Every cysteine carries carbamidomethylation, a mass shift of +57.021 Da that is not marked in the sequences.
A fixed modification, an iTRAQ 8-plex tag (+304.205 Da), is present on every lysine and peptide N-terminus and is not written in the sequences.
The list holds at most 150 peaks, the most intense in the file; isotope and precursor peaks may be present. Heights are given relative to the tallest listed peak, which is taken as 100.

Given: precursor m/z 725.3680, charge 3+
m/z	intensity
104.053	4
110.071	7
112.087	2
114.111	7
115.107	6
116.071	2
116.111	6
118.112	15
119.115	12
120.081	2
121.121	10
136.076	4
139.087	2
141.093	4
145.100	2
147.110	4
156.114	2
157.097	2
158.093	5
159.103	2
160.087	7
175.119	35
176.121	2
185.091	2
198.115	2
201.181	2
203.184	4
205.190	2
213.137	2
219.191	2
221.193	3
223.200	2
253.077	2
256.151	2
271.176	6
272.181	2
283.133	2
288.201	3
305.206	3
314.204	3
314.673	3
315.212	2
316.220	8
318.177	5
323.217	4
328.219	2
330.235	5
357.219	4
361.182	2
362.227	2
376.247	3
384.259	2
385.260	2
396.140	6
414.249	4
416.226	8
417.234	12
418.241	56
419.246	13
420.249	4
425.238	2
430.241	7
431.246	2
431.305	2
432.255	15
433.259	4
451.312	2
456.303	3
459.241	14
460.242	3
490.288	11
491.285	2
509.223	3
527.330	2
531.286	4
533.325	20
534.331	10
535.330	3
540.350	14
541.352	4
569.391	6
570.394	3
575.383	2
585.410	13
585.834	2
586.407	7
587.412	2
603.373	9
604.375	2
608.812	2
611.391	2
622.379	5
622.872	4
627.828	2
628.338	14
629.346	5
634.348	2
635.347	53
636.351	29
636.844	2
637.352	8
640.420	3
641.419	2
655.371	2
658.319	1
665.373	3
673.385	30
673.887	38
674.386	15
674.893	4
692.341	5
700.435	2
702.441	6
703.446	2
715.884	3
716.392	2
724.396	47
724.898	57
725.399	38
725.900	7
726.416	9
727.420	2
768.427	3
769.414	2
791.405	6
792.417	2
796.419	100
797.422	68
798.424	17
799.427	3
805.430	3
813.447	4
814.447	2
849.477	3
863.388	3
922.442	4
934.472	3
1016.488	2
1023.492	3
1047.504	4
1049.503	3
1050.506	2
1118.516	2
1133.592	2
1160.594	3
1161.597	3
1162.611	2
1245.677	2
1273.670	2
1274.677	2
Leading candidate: ANIVM(ox)SGGTTMYPGIADR
ID confidence: 0.99
PTMs: oxidation on M5
Formula: C85[13C]7H152N25[15N]O30S2
Calculated mass: 2173.0814 Da
Bonds covered: 12 of 17
Neutral mass: 2173.082 Da
Peptide ends: one end was not made by the enzyme
Annotated peaks: immonium M 104.053, immonium R-NH3 112.087, tag reporter 114.111, tag reporter 115.107, tag reporter 116.111, tag reporter 118.112, tag reporter 119.115, tag reporter 121.121, immonium Y 136.076, y1-NH3 158.093, y1 175.119, y1 isotope 176.121, y6++ 314.673, y3 361.182, b1 376.247, b2 490.288, y5 531.286, a3 575.383, b3 603.373, b3 isotope 604.375, y6 628.338, y6 isotope 629.346, b4 702.441, b4 isotope 703.446, y7 791.405, b5 849.477, y8 922.442, y9 1023.492, b9-H2O 1133.592

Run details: The biological material was derived from Penaeus vannamei. The sample: material: hepatopancreas; treatment: white spot syndrome virus infection; time: 12 h post infection. Digestion of the proteins employed trypsin. The mass spectrometer used for acquisition was Q Exactive HF.